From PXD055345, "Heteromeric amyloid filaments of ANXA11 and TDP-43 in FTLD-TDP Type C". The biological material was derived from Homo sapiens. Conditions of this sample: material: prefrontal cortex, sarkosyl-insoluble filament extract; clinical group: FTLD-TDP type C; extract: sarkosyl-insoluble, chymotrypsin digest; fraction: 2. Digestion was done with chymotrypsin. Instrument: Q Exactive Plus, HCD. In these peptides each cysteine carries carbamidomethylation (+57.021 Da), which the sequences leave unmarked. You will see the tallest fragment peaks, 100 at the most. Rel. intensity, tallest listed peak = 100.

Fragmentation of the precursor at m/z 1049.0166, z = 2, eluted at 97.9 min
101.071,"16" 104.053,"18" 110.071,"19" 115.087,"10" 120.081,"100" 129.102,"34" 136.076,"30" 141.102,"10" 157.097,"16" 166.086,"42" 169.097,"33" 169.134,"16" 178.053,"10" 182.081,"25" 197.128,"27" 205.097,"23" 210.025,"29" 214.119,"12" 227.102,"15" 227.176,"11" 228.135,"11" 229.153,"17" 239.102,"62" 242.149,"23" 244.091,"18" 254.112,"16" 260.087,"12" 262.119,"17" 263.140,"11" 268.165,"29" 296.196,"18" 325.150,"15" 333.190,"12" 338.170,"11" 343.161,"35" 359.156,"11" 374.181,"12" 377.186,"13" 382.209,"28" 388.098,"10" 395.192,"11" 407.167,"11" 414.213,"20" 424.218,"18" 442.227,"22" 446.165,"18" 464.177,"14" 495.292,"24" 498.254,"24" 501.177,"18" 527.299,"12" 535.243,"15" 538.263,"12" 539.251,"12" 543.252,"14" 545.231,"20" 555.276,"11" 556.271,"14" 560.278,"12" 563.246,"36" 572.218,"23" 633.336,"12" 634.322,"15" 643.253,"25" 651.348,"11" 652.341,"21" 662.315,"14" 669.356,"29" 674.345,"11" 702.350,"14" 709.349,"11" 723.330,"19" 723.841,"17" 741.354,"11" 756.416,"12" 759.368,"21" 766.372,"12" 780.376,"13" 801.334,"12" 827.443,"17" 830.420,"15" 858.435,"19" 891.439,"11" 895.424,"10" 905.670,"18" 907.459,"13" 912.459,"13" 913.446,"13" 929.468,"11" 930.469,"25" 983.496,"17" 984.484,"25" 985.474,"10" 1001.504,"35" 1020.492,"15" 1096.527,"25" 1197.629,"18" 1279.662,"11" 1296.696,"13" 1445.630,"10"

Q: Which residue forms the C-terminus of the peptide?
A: Tyrosine [Y].

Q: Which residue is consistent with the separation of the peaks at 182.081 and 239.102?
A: The match is glycine (G): gap 57.021, residue mass 57.021.

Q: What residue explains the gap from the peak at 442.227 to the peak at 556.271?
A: The residue matching the gap of 114.044 is asparagine (N), residue mass 114.043.

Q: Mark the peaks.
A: 120.081 (immonium F) | 239.102 (y2) | 343.161 (b4) | 1001.504 (b11) | 136.076 (immonium Y) | 268.165 (PAV internal) | 669.356 (b7) | 382.209 (PAVN internal) | 182.081 (y1) | 1096.527 (y11) | 984.484 (b11-NH3) | 930.469 (b10) | 498.254 (PVVSD internal) | 495.292 (PAVNL internal) | 442.227 (b5) | 296.196 (PVV internal) | 1197.629 (b13) | 424.218 (b5-H2O) | 262.119 (GGF internal) | 983.496 (b11-H2O) | 254.112 (b3-H2O) | 325.150 (b4-H2O) | 556.271 (b6) | 913.446 (b10-NH3) | 1296.696 (b14) | 912.459 (b10-H2O) | 538.263 (b6-H2O) | 766.372 (b9-NH3) | 801.334 (y8) | 260.087 (SDG internal) | 214.119 (GVG internal) | 709.349 (b8-NH3) | 338.170 (y3) | 359.156 (VSDG internal) | 395.192 (y4) | 228.135 (LGG internal) | 1279.662 (b14-NH3) | 651.348 (b7-H2O) | 555.276 (PVVSDG internal)

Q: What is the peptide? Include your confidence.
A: SSPAVNLGGFAPVVSDGFGVGY
P(correct): 99%